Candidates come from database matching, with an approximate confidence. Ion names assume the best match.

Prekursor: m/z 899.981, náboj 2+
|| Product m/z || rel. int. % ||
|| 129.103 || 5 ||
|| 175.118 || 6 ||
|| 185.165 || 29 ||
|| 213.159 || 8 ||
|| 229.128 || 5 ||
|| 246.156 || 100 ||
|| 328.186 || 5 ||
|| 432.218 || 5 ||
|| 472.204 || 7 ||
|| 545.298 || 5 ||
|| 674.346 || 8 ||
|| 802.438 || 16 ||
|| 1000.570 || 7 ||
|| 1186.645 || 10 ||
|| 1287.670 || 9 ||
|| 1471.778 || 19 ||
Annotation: y1 (175.118), a2 (185.165), b2 (213.159), y2-NH3 (229.128), y2 (246.156), b3 (328.186), y4 (432.218), internal PSTGE (472.204), y5 (545.298), y6 (674.346), y7 (802.438), y9 (1000.570), y11 (1186.645), y12 (1287.670), y14 (1471.778)
Hits: {"VIDPSTGEVVKEIADAR": "99%"}
Formula: C77H131N21O28 | Intensity explained: 98% | Cleavages seen: 11 of 16 | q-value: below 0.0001 | Neutral mass: 1797.947 Da

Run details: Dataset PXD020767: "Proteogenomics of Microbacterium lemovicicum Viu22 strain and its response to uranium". The sample was obtained from Microbacterium sp. LEw-1055. Sample details: strain: Viu22. The digestion used trypsin. Instrument | Q Exactive HF.